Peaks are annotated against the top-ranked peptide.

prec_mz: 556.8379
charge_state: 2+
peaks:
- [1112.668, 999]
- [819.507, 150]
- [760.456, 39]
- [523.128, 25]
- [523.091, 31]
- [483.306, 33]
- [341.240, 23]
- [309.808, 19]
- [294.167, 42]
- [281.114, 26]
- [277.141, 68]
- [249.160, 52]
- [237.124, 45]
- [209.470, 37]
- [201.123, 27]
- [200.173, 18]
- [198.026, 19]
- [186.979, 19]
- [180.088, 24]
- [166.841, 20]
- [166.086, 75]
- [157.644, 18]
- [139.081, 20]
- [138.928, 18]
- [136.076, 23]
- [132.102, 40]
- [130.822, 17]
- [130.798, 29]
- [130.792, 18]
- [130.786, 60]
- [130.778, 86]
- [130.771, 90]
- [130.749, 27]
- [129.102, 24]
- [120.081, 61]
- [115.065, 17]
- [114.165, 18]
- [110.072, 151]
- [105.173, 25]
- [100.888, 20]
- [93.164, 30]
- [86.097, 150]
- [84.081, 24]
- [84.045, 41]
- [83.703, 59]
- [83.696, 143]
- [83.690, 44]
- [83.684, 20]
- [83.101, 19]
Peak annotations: 166.086 y1 | 237.124 y2 | 819.507 y7 | 294.167 b2 | 277.141 b2-NH3 | 760.456 b6-NH3 | 1112.668 parent | 86.097 L/I immonium | 110.072 H immonium | 120.081 F immonium
Peptide: HRLTRLVAF
Probability correct: 0.90
Modified residues: none; Elemental formula: C51H85N17O11; Explained intensity: 58%; Bonds covered: 3 of 8; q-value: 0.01; Source protein: COMM domain-containing protein 9 (COMMD9, Q9P000); Neutral mass: 1111.661 Da; Order taken from the database: H1-R2, L3-V7

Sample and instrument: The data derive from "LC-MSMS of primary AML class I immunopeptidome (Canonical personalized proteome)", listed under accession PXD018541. The origin of the sample is Homo sapiens. Enzyme field: none; sample not digested. The mass spectrometer used for acquisition was Q Exactive HF.